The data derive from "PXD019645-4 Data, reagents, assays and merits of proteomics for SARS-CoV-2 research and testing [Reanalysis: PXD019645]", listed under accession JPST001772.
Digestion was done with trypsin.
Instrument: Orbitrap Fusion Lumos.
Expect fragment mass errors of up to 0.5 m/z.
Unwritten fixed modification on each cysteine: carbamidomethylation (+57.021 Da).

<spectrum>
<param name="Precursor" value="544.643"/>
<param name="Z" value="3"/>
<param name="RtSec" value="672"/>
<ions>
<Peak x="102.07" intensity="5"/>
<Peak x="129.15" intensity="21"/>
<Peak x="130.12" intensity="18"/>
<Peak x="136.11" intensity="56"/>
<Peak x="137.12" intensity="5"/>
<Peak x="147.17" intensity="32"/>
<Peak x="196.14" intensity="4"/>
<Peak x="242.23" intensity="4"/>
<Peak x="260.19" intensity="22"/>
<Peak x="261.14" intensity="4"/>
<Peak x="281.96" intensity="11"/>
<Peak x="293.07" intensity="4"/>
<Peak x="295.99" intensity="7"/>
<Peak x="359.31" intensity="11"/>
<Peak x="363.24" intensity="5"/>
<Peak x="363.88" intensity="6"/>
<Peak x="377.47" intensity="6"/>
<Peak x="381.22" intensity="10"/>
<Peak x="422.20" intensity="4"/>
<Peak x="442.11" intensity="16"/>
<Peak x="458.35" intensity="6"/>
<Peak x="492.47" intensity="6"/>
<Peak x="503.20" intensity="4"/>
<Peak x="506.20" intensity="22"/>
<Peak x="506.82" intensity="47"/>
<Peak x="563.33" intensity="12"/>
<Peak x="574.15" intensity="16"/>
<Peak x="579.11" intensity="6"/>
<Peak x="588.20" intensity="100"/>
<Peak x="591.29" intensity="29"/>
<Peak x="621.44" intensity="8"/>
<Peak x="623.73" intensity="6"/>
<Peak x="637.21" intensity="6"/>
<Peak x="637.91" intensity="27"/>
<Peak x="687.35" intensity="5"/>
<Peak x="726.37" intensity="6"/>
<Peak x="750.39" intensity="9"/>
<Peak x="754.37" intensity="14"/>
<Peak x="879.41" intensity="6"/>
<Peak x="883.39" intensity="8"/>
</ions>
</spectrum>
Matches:
- EINFEYLKHVVLK, probability 0.90
Modifications: none; Matched intensity: 42%; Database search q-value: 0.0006; Measured neutral mass: 1630.907 Da; Order not shown by the fragments: E1-H9
Explained peaks: 102.07 = a1, 129.15 = y1-H2O, 136.11 = Imm-Y, 147.17 = y1, 260.19 = y2, 359.31 = y3, 458.35 = y4, 588.20 = b9^2